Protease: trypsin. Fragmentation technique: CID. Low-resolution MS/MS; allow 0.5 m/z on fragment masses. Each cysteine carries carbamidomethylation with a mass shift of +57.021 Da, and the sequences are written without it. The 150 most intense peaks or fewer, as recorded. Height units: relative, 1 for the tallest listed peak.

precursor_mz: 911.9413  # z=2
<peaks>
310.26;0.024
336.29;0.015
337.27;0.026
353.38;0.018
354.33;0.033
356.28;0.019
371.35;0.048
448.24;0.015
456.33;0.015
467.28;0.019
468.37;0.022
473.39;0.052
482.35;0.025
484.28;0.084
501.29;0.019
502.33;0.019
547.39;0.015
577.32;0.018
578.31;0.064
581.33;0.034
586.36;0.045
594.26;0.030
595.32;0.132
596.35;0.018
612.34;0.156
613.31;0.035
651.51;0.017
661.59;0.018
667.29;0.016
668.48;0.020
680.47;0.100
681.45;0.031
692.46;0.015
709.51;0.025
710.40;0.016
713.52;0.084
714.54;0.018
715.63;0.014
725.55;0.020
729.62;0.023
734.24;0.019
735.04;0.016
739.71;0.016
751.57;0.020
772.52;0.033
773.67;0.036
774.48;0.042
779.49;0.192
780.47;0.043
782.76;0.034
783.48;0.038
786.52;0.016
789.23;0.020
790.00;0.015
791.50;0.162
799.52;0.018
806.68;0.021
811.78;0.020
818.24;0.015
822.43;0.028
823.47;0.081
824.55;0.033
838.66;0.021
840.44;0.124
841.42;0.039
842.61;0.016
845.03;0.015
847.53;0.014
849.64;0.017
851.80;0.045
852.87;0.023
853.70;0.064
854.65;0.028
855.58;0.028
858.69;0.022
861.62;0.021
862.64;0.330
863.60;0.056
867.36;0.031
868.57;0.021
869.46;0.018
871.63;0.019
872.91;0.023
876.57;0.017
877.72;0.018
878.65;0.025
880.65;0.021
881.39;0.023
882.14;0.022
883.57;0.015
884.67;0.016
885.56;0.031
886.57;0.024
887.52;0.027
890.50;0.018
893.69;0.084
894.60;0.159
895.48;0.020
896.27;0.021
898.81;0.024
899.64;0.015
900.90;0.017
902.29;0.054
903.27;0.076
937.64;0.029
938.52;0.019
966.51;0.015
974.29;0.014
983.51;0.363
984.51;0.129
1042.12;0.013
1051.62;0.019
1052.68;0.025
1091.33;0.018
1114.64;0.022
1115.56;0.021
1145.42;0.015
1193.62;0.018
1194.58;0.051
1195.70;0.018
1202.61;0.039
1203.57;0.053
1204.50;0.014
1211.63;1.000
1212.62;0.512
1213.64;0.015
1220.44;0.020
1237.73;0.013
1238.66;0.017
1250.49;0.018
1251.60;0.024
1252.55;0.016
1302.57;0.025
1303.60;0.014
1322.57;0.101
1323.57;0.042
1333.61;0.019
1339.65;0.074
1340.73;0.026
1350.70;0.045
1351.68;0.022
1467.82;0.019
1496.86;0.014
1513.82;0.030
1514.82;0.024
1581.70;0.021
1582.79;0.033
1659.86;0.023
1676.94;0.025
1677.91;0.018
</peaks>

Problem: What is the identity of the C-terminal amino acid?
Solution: Lysine [K].

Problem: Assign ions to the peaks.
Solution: 1211.63 y10, 1212.62 y10 isotope, 983.51 y8, 791.50 y13++, 612.34 b5, 595.32 b5-NH3, 984.51 y8 isotope, 840.44 b7, 1322.57 y11-NH3, 484.28 b4, 823.47 b7-NH3, 1339.65 y11, 473.39 y3, 1194.58 y10-NH3, 1350.70 b12, 586.36 y4, 1323.57 y11-NH3 isotope, 841.42 b7 isotope, 613.31 b5 isotope, 824.55 b7-NH3 isotope, 772.52 y6, 594.26 b5-H2O, 1513.82 b13, 822.43 b7-H2O, 1340.73 y11 isotope, 1676.94 b14, 709.51 b6, 310.26 y2, 1514.82 b13 isotope, 1659.86 b14-NH3, 1351.68 b12 isotope, 1114.64 y9, 1581.70 y13, 596.35 b5-NH3 isotope, 1195.70 y10-NH3 isotope, 1677.91 b14 isotope

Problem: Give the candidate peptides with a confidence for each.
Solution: LQNQQPMPNGELYYK
Estimated confidence: firm
Next best: none

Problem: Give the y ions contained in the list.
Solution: y2, y3, y4, y6, y8, y9, y10, y11 and y13.